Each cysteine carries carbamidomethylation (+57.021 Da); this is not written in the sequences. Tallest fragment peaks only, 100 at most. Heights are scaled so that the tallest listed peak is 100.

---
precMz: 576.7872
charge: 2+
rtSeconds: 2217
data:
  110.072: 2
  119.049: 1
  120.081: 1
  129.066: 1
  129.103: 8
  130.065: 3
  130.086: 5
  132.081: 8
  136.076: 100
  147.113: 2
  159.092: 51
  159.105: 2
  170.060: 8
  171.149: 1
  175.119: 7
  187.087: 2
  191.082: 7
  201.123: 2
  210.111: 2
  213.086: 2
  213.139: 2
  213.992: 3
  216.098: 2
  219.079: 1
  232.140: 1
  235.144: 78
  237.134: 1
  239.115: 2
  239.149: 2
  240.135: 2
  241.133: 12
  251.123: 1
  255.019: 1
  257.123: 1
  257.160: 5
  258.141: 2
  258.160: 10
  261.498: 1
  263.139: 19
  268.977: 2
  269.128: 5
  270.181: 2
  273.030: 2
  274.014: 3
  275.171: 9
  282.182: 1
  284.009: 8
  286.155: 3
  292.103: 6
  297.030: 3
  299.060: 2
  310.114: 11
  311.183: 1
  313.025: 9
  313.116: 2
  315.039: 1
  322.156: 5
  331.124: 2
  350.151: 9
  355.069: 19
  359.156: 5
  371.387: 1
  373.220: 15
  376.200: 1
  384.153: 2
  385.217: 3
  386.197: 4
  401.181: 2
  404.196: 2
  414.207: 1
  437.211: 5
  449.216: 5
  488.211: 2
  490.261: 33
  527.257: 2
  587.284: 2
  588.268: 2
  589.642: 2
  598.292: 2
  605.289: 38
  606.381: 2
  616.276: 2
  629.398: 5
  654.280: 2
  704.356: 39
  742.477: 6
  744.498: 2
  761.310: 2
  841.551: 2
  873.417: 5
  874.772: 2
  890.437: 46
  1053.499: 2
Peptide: VYWVDSQQK (prob. 99%)
Modifications: none
Calculated mass: 1151.5611 Da
Mass error: -1.1 ppm
Matched intensity: 70%
Cleavages seen: 7 of 8
From protein: Exosome complex component RRP40 (EXOSC3, Q9NQT5)
Protein positions: 99-107
Measured neutral mass: 1151.560 Da
Fragment matches:
147.113,y1+
275.171,y2+
490.261,y4+
605.289,y5+
704.356,y6+
890.437,y7+
1053.499,y8+
527.257,y8++
263.139,b2+
449.216,b3+
129.103,y1-H2O+
130.086,y1-NH3+
257.160,y2-H2O+
385.217,y3-H2O+
587.284,y5-H2O+
588.268,y5-NH3+
873.417,y7-NH3+
437.211,y7-NH3++
235.144,a2+
216.098,internal SQ
257.123,internal QQ
258.160,internal WV-CO
286.155,internal WV
313.116,internal DSQ-H2O
322.156,internal YW-CO
331.124,internal DSQ
350.151,internal YW
401.181,internal WVD
488.211,internal WVDS
136.076,immonium Y
159.092,immonium W

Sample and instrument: Organism(s): Homo sapiens. The fragments were produced by HCD.